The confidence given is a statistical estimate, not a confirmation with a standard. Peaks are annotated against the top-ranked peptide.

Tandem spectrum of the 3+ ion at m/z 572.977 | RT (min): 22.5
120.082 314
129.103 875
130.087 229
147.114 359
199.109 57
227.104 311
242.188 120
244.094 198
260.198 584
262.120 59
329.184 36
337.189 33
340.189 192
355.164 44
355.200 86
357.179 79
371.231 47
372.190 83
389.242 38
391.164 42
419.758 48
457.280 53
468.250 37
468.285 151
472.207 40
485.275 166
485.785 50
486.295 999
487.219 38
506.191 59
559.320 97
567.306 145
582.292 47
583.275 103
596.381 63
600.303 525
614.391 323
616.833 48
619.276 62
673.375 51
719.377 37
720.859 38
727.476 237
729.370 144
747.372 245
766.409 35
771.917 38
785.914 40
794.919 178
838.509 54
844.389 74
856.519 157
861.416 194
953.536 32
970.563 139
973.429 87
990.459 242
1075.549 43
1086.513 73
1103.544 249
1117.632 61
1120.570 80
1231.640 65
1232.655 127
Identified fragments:
- 147.114: y_1 +K
- 260.198: y_2 +I
- 389.242: y_3 +E
- 486.295: y_4 +P
- 614.391: y_5 +K
- 727.476: y_6 +L
- 856.519: y_7 +E
- 970.563: y_8 +N
- 485.785: y_8(2+)
- 1117.632: y_9 +F
- 559.320: y_9(2+)
- 1232.655: y_10 +D
- 616.833: y_10(2+)
- 673.375: y_11(2+) +I
- 766.409: y_13(2+) +GE
- 794.919: y_14(2+) +G
- 372.190: b_4
- 485.275: b_5 +I
- 600.303: b_6 +D
- 747.372: b_7 +F
- 861.416: b_8 +N
- 990.459: b_9 +E
- 1103.544: b_10 +L
- 1231.640: b_11 +K
- 729.370: b_13(2+) +PE
- 785.914: b_14(2+) +I
- 129.103: y_1-18
- 130.087: y_1-17
- 242.188: y_2-18
- 371.231: y_3-18
- 468.285: y_4-18
- 596.381: y_5-18
- 838.509: y_7-18
- 419.758: y_7-18(2+)
- 953.536: y_8-17
- 355.164: b_4-17
- 468.250: b_5-17
- 582.292: b_6-18
- 583.275: b_6-17
- 844.389: b_8-17
- 973.429: b_9-17
- 487.219: b_9-17(2+)
- 1086.513: b_10-17
- 720.859: b_13-17(2+)
- 457.280: a_5
- 719.377: a_7
- 1075.549: a_10
- 567.306: precursor-17(3+)
- 199.109: int PE-28
- 227.104: int PE
- 244.094: int NE
- 262.120: int FN
- 337.189: int KPE-18
- 340.189: int PEI
- 355.200: int KPE
- 357.179: int NEL
- 391.164: int FNE
- 506.191: int DFNE
- 120.082: imm F
ID: KGGEIDFNELKPEIK [99%]
Modifications: none
Calculated monoisotopic mass: 1715.9094 Da
Explained intensity: 97%
Backbone bonds with an ion: 13 of 14
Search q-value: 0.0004
Species: Kuenenia stuttgartiensis
Stretches of unproven order: G3-E4

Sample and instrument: Biological source: Candidatus Kuenenia stuttgartensis. Experimental condition: run type: fraction series; strain: CSTR1; material: cell extract; extract: size exclusion fraction F18 (0.5 mL); fraction: F18. Proteins were proteolysed with trypsin. The spectra come from Orbitrap Fusion, and fragmentation was by HCD.